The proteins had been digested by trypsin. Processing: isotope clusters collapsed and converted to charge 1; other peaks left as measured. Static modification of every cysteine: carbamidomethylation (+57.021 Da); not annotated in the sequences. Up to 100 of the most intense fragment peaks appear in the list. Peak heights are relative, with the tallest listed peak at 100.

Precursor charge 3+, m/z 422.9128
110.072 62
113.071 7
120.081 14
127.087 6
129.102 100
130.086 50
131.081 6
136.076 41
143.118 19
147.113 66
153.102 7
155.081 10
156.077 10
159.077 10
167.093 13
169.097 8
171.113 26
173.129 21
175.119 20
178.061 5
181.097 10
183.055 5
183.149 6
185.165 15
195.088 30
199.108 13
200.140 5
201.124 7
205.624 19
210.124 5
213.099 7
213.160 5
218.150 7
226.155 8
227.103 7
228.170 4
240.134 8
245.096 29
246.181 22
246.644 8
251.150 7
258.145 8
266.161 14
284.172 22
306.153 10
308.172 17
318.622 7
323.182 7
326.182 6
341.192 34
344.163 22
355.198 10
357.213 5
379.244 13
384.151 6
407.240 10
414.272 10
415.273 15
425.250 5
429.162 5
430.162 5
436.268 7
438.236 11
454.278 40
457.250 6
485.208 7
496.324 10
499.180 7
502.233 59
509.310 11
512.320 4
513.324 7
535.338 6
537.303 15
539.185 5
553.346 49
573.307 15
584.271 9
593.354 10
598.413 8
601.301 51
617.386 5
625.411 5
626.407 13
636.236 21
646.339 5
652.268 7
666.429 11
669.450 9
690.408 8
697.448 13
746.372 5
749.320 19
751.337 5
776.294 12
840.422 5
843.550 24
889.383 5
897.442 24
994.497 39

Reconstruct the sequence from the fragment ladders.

Since the precursor at m/z 422.9128 has charge 3+, its neutral mass is 1265.717 Da.

Beginning at water plus a proton (19.018), read the y ions from the C-terminus:
y1 147.113: +128.095 = K
y2 284.172: +137.059 = H
y3 341.192: +57.020 = G
y4 454.278: +113.086 = L/I
y5 553.346: +99.068 = V
y6 666.429: +113.083 = L/I
Last y ion to whole peptide (MH+): 600.29 = residues not identified by this step

In the b series, reading runs from the N-terminus and begins at a proton (1.007):
b2 258.145: +257.138 = a gap (could be E + K, or R + T, in either order)
b3 355.198: +97.053 = P
b4 502.233: +147.035 = M(+15.99)
b5 601.301: +99.068 = V

Combined: <257.138>PM[Oxidation]VLVLGHK. These steps give only the mass of each gap. L stands for leucine or isoleucine, which have the same mass.

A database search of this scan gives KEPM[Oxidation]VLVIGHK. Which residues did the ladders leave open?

257.138: KE, 257.138 by calculation
Calculated mass 1265.717 Da; observed 1265.717 Da.

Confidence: 0.99
Peak labels:
110.072: imm. H
129.102: y1-H2O
130.086: y1-NH3
147.113: y1
169.097: b3-H2O++
240.134: b2-H2O
258.145: b2
266.161: y2-H2O
284.172: y2
308.172: int(IGH)
323.182: y3-H2O
341.192: y3
344.163: int(PM[Oxidation]V)
355.198: b3
407.240: int(VIGH)
436.268: y4-H2O
438.236: b4-CH4SO
454.278: y4
457.250: int(PM[Oxidation]VL)
485.208: b4-NH3
502.233: b4
537.303: b5-CH4SO
553.346: y5
573.307: a5
584.271: b5-NH3
601.301: b5
666.429: y6